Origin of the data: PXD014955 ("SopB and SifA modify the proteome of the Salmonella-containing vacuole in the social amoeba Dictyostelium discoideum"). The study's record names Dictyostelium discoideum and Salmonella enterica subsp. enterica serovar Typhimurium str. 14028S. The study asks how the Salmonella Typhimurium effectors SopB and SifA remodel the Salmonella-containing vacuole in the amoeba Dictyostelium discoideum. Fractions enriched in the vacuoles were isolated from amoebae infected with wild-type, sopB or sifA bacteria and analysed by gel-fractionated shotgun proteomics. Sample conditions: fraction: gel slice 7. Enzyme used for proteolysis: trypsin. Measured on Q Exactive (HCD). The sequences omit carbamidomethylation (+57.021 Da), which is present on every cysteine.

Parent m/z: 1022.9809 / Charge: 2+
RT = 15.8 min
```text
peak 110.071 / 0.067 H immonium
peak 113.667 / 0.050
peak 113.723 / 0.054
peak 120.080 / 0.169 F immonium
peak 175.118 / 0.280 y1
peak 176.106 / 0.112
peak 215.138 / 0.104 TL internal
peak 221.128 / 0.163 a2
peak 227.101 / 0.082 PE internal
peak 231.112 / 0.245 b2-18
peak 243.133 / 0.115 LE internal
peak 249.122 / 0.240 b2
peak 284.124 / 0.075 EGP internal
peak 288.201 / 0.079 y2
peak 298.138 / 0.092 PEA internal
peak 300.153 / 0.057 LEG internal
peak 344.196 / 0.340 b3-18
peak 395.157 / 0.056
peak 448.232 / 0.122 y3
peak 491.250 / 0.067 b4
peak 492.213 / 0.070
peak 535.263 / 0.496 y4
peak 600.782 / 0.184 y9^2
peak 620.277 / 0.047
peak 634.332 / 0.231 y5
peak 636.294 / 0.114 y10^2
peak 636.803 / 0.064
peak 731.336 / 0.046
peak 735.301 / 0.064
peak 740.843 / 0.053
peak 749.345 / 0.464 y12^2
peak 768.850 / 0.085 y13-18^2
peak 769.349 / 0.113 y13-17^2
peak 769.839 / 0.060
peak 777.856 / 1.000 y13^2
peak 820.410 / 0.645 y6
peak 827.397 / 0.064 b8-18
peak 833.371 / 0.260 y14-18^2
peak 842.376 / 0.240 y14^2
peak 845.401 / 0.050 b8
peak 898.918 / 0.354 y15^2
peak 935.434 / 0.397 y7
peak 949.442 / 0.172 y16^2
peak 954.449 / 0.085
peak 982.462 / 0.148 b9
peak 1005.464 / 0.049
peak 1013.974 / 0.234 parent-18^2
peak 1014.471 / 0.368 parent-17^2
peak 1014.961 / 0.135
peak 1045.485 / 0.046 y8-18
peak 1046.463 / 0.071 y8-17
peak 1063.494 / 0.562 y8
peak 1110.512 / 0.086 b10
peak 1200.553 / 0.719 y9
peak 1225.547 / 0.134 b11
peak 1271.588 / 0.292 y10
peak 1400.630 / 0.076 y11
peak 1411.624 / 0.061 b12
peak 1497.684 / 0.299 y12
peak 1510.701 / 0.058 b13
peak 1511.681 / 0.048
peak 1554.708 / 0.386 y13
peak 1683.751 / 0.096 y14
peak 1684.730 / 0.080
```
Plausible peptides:
* FTLEGPEAHQDWVSCIR 99%
Modifications: only the fixed ones; Precursor mass error: -0.0 ppm; Share of listed intensity explained: 91%; Bond coverage: 16 of 16; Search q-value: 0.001; Protein match: Small ribosomal subunit protein RACK1 (gpbB, P46800); Residues: 147-163; Protein's organism: Dictyostelium discoideum; Measured neutral mass: 2043.947 Da